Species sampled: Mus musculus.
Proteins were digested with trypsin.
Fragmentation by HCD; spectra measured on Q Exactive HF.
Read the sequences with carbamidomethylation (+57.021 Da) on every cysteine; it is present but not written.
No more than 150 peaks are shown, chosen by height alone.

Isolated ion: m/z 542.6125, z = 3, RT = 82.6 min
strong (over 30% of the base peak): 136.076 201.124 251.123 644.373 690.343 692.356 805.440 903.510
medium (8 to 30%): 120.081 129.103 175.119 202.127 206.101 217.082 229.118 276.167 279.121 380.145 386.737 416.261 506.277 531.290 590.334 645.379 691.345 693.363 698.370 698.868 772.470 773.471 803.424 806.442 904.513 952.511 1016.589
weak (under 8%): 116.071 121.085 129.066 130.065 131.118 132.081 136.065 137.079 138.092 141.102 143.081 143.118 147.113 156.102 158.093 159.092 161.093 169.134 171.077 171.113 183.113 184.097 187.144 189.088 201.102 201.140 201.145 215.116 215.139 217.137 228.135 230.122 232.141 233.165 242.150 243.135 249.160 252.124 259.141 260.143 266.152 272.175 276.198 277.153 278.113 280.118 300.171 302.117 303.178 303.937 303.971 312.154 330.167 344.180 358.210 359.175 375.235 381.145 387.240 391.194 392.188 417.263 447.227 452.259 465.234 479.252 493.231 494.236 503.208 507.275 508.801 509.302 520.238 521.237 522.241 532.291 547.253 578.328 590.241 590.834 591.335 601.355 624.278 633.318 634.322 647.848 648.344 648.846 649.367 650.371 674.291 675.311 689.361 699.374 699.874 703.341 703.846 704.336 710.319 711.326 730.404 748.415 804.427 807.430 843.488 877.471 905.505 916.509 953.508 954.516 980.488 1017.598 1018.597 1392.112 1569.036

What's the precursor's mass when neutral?
That works out to 1624.816 Da: (m/z − 1.00728) × 3.

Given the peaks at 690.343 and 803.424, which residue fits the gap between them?
The residue matching the gap of 113.081 is leucine or isoleucine (L/I), residue mass 113.084.

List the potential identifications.
STMINYLLGLEDTR (0.99)

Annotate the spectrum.
imm(Y) = 136.08, imm(Y) isotope = 137.08, y1-NH3 = 158.09, a2 = 161.09, b2-H2O = 171.08, y1 = 175.12, b2 = 189.09, y2-NH3 = 259.14, y2 = 276.17, b3-H2O = 302.12, internal MIN = 359.18, y3 = 391.19, y4-NH3 = 503.21, y4 = 520.24, y4 isotope = 521.24, internal MINY = 522.24, y9-H2O++ = 531.29, b5 = 547.25, y5 = 633.32, y5 isotope = 634.32, y6 = 690.34, y6 isotope = 691.35, b6 = 710.32, b6 isotope = 711.33, y7 = 803.42, y7 isotope = 804.43, y8 = 916.51
Probable second peptide in the scan: MFLWMVTR [z=2] - y3 = 375.24, y4 = 506.28, y5 = 692.36, y6 = 805.44, y7 = 952.51